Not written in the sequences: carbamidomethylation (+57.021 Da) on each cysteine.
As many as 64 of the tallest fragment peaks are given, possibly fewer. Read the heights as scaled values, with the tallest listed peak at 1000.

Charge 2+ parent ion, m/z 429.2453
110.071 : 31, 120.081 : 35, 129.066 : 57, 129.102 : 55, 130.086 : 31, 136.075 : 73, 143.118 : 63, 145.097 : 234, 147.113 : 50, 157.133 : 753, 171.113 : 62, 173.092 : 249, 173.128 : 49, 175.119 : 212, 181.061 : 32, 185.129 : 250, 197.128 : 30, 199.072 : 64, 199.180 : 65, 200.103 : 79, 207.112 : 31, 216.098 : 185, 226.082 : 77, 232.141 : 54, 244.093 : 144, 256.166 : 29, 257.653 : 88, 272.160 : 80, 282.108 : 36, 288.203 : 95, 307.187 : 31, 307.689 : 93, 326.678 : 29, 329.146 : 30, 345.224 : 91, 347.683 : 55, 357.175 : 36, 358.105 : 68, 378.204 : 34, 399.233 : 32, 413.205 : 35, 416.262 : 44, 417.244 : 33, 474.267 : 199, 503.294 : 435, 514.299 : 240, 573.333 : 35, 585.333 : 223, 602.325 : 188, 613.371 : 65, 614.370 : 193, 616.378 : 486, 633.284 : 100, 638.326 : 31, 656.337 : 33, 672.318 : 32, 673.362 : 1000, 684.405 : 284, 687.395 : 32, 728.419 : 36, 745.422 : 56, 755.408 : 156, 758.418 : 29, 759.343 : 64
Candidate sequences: {"AIAQELGR": "70%", "ALADAAIGR": "25%"}
Another sequence also explains some of the peaks.
Peak labels (best match):
175.119 y1 +R
232.141 y2 +G
345.224 y3 +L
474.267 y4 +E
602.325 y5 +Q
673.362 y6 +A
185.129 b2 +AI
256.166 b3 +A
656.337 y6-NH3
157.133 a2
329.146 AQE internal

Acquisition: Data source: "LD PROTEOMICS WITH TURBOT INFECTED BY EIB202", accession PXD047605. This one is from Scophthalmus maximus. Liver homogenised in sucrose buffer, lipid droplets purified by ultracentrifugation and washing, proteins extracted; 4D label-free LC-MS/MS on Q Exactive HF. Sample conditions: material: liver lipid droplets; time: 48 hours post-injection; treatment: PBS injection (control). Digestion: trypsin. Recorded with HCD fragmentation (instrument: Q Exactive HF).